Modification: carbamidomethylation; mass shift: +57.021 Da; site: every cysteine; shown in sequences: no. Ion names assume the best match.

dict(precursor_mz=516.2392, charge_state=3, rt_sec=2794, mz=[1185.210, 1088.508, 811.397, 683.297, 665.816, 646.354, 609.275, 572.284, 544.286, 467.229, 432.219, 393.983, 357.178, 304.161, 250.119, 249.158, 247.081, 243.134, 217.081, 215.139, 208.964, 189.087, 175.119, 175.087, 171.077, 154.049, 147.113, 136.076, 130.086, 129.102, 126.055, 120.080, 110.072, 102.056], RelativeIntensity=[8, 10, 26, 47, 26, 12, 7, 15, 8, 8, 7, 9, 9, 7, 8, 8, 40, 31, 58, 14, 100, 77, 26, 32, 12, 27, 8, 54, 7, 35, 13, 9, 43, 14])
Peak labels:
102.056	imm(E)
136.076	imm(Y)
175.119	y1
189.087	a2
215.139	internal-EL-CO
217.081	b2
243.134	internal-EL
304.161	y2
357.178	internal-LEN
467.229	y3
609.275	y9 2+
665.816	y10 2+
683.297	y5
811.397	y6
1088.508	y8
Rank 1: SELENYKSEYER
Estimated confidence: 99%
Close rivals: none
Mods: none | Precursor error: +0.7 ppm | Cleavages seen: 8 of 11 | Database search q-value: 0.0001 | Measured neutral mass: 1545.696 Da

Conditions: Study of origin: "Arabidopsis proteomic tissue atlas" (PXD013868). The sample originates from Arabidopsis thaliana. The sample: strain: Columbia-0; genotype: wild type. The digestion used trypsin. Measured on Q Exactive HF (HCD).